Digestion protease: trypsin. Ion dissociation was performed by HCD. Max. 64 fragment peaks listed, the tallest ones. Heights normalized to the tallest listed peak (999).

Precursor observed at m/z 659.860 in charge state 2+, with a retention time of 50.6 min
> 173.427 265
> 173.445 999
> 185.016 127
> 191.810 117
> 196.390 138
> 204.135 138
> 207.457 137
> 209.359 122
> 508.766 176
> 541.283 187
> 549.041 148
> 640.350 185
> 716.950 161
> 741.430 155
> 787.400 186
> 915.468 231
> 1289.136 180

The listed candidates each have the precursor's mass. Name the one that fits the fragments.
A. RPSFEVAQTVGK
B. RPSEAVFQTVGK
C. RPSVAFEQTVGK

B. b and y ions matched in the spectrum: 4 for A, 6 for B and 4 for C.

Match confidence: 0.99
Assigned peaks:
204.135  y2
541.283  b5
640.350  b6
787.400  b7
915.468  b8
508.766  b9^2